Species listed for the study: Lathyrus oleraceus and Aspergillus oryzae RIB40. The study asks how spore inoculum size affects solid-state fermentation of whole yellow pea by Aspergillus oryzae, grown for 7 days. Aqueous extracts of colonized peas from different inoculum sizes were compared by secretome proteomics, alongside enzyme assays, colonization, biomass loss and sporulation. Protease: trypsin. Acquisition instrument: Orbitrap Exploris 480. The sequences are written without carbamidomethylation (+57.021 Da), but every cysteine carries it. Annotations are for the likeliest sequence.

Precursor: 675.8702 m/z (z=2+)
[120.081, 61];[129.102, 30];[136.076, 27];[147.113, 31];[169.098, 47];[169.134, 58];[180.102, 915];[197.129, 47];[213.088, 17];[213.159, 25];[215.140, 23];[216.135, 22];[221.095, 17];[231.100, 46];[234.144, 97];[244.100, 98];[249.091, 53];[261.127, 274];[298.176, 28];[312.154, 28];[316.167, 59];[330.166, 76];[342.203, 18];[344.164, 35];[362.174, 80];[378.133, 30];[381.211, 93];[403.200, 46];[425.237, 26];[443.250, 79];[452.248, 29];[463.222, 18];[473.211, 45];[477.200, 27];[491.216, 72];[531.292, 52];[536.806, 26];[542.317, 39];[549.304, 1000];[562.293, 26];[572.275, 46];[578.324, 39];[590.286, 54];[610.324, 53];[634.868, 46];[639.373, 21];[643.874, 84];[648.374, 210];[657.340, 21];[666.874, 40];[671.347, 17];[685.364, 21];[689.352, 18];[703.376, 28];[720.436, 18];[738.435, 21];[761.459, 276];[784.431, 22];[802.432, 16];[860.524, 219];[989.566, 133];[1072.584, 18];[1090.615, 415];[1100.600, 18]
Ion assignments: 147.113 y1 +K, 234.144 y2 +S, 381.211 y3 +F, 452.248 y4 +A, 549.304 y5 +P, 648.374 y6 +V, 761.459 y7 +L, 860.524 y8 +V, 989.566 y9 +E, 1090.615 y10 +T, 261.127 b2 +LM(+15.99), 362.174 b3 +T, 491.216 b4 +E, 590.286 b5 +V, 703.376 b6 +L, 802.432 b7 +V, 129.102 y1-H2O, 216.135 y2-H2O, 531.292 y5-H2O, 536.806 y10-H2O(2+), 610.324 y11-H2O(2+), 197.129 b2-CH4SO, 298.176 b3-CH4SO, 344.164 b3-H2O, 473.211 b4-H2O, 572.275 b5-H2O, 639.373 b6-CH4SO, 685.364 b6-H2O, 738.435 b7-CH4SO, 784.431 b7-H2O, 463.222 a4, 562.293 a5, 643.874 precursor-CH4SO(2+), 666.874 precursor-H2O(2+), 169.098 PA internal, 213.159 VL internal, 221.095 M(+15.99)T-CO internal, 249.091 M(+15.99)T internal, 312.154 TEV-H2O internal, 316.167 PAF internal, 330.166 TEV internal, 342.203 EVL internal, 378.133 M(+15.99)TE internal, 403.200 PAFS internal, 443.250 TEVL internal, 477.200 M(+15.99)TEV internal, 120.081 Imm-F
What it could be:
1. LM(+15.99)TEVLVPAFSK - almost certain, 99%
Modified residues: oxidation on M2
Elemental formula: C62H103N13O18S
Bond coverage: 10 of 11
Protein match: DNA, SC005 (AO090005000347, Q2USP5)